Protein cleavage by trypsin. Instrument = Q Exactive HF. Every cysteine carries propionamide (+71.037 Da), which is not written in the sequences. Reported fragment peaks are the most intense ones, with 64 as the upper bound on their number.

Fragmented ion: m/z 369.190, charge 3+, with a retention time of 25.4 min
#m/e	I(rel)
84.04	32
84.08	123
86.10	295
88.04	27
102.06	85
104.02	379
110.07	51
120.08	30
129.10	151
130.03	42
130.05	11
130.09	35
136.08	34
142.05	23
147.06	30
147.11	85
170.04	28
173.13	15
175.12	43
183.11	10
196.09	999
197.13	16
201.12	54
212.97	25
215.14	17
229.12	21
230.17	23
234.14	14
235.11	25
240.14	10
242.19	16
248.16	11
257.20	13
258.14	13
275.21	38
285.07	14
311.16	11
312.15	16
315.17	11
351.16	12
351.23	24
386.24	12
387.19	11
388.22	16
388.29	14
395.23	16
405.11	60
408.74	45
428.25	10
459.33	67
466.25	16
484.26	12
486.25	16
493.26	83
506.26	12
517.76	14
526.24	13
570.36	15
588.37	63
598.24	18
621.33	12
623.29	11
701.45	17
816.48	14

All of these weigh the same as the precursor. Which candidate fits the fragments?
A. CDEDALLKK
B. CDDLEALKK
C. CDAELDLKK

CDDLEALKK, option B.

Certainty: 0.99
Marked peaks: imm. E-H2O (84.04) | imm. K-NH3 (84.08) | imm. L/I (86.10) | imm. D (88.04) | imm. E (102.06) | y1-H2O (129.10) | y1-NH3 (130.09) | a1 (147.06) | y1 (147.11) | y4++ (230.17) | y2-H2O (257.20) | y2 (275.21) | y6++ (351.23) | y3 (388.29) | b3 (405.11) | y7++ (408.74) | y4 (459.33) | y8++ (466.25) | y5-H2O (570.36) | y5 (588.37) | y6 (701.45) | y7 (816.48)